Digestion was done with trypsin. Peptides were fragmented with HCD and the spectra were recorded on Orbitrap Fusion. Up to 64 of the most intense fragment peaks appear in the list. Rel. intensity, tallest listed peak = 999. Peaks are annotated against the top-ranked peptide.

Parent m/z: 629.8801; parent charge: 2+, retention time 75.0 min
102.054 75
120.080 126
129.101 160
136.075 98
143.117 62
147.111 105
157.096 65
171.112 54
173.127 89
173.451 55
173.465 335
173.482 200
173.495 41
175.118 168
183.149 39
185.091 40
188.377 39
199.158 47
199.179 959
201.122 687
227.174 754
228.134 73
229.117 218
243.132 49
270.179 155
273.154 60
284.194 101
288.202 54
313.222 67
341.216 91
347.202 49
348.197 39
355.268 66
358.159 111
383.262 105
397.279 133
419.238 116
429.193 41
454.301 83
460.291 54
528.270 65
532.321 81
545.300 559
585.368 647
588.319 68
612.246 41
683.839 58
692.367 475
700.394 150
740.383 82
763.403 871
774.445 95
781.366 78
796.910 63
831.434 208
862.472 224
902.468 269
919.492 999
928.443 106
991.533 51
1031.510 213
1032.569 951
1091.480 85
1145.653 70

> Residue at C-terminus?
The residue is arginine (R).

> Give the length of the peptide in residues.
Peptide length = 12 residues.

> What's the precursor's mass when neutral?
That works out to 1257.746 Da: (m/z − 1.00728) × 2.

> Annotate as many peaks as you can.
[(175.118, "y1"), (347.202, "y3"), (545.300, "y5"), (692.367, "y6"), (763.403, "y7"), (862.472, "y8"), (919.492, "y9"), (1032.569, "y10"), (1145.653, "y11"), (227.174, "b2"), (397.279, "b4"), (528.270, "y5-NH3"), (902.468, "y9-NH3"), (199.179, "a2"), (129.101, "int GV-CO"), (143.117, "int IG-CO"), (157.096, "int GV"), (171.112, "int IG"), (228.134, "int GVA"), (270.179, "int IGV"), (284.194, "int IIG"), (341.216, "int IGVA"), (383.262, "int IIGV"), (120.080, "imm F")]

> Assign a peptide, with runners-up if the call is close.
IIIGVAFPTATR (prob. 0.99)

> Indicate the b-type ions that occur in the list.
b2 and b4.

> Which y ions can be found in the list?
y1, y3, y5, y6, y7, y8, y9, y10 and y11.

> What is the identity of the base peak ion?
Peak at m/z 919.492, assigned y9: the last 9 residues (GVAFPTATR), charge 1+.

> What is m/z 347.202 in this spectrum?
m/z 347.202 = y3; the last 3 residues (ATR), charge 1+.